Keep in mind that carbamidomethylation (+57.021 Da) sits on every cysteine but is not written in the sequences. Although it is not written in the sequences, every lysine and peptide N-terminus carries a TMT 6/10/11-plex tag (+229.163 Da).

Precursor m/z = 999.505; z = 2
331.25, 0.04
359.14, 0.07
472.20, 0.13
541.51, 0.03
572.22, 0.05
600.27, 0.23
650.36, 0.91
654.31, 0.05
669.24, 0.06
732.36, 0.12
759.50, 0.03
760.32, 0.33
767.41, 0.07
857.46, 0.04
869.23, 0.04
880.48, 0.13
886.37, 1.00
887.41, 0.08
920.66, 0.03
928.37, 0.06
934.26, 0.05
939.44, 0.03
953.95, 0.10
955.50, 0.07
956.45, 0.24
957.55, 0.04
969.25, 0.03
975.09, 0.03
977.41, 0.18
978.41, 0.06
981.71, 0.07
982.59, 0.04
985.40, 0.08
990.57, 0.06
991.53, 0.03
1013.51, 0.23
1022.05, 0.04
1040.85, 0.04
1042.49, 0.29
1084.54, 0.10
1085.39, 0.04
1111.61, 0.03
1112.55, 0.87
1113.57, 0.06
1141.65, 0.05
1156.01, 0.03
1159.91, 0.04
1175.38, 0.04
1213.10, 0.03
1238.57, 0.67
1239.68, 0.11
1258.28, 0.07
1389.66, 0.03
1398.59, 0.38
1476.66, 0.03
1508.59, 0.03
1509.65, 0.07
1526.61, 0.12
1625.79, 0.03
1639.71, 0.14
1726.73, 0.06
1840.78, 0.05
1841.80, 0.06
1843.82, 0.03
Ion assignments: 886.37 y7, 985.40 y8 +V, 1042.49 y9 +G, 1141.65 y10 +V, 1238.57 y11 +P, 1398.59 y12 +C, 1526.61 y13 +Q, 1639.71 y14 +L, 359.14 b1 +E, 472.20 b2 +L, 600.27 b3 +Q, 760.32 b4 +C, 857.46 b5 +P, 956.45 b6 +V, 1013.51 b7 +G, 1112.55 b8 +V, 1625.79 b12, 1726.73 b13 +T, 1508.59 y13-H2O, 1509.65 y13-NH3, 939.44 b6-NH3, 331.25 a1, 572.22 a3, 732.36 a4, 928.37 a6, 1084.54 a8, 990.57 precursor-H2O++, 887.41 y7 13C, 957.55 b6 13C, 1113.57 b8 13C, 1239.68 y11 13C
Best match: ELQCPVGVPCQQTPR [99%]
Matched intensity: 69%
Bonds covered: 10 of 14
From protein: Neurogenic locus notch homolog protein 3 (NOTCH3, Q9UM47)
Protein's organism: Homo sapiens
Neutral mass: 1996.995 Da

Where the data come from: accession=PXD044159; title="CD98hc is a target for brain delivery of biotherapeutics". Species sampled: Homo sapiens. Proteins were digested with trypsin. Note that the data were acquired on Orbitrap Fusion with CID fragmentation. Fragment m/z values are accurate only to about 0.5.